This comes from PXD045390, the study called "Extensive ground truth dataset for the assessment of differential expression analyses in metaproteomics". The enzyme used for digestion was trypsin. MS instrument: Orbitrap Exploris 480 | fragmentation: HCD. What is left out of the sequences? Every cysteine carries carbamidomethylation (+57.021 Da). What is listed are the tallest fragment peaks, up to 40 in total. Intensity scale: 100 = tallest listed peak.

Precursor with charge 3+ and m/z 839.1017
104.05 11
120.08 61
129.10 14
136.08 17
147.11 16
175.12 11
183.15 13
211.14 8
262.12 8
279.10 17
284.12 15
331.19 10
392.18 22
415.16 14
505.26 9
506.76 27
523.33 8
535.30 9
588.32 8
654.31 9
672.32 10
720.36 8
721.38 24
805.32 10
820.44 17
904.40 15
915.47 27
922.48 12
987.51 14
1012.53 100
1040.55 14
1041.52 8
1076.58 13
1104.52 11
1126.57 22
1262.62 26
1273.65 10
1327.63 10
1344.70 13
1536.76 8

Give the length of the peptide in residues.
Its length is 24 residues.

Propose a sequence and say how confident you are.
YDLLTNPGLIAAFNPPTELGSPSK
Match probability: 90%
Alternative assignments: n/a

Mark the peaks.
147.11 y1, 331.19 y3, 915.47 y9, 1012.53 y10, 506.76 y10^2, 1126.57 y11, 1273.65 y12, 279.10 b2, 392.18 b3, 505.26 b4, 720.36 b6, 987.51 b9, 129.10 y1-18, 1327.63 y13-17, 262.12 int(FN), 120.08 imm(F), 136.08 imm(Y)
Looks chimeric with: TEVGVDAPPLPIGNDGYVWFNVR [z=3] - 175.12 y1, 535.30 y4, 672.32 b7, 721.38 y5, 1536.76 y13